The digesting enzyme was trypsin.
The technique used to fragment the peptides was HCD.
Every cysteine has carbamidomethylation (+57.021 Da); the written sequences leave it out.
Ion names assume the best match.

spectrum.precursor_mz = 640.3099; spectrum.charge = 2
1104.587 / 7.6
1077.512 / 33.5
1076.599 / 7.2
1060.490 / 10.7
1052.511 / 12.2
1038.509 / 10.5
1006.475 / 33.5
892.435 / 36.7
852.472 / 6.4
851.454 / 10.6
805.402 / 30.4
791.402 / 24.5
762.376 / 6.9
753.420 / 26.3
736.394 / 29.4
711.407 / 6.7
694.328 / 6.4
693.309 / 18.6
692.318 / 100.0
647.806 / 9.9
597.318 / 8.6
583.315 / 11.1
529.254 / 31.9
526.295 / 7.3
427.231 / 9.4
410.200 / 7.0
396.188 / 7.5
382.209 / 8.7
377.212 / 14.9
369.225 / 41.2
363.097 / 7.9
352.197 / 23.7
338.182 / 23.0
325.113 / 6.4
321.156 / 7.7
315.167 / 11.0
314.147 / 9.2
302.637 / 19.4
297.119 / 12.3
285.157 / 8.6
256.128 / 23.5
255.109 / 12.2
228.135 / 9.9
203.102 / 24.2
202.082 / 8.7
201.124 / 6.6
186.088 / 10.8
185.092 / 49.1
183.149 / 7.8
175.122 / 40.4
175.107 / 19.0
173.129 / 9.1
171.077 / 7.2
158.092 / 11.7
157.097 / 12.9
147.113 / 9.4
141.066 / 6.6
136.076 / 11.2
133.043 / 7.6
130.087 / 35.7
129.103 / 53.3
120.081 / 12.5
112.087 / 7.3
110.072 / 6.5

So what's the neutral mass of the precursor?
1278.605 Da, calculated as (m/z − 1.00728) × 2.

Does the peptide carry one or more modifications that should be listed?
No, none to report.

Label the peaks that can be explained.
369.225 is y3 +PPR; 529.254 is y4 +C; 692.318 is y5 +Y; 805.402 is y6 +I; 892.435 is y7 +S; 1006.475 is y8 +N; 1077.512 is y9 +A; 203.102 is b2 +TT; 158.092 is y1-17; 352.197 is y3-17; 1060.490 is y9-17; 185.092 is b2-18; 256.128 is b3-18; 175.107 is a2; 173.129 is int SI-28; 186.088 is int AN; 201.124 is int SI; 202.082 is int NS; 315.167 is int NSI; 112.087 is R-17 immonium; 133.043 is C(cam) immonium; 136.076 is Y immonium

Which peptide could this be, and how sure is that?
TTANSIYCPPR - almost certain, 99%
Likely also present: LGNAAVPPRPMR, 2+, precursor 639.86. Ions: 285.157 is b3; 427.231 is b5; 526.295 is b6; 753.420 is y6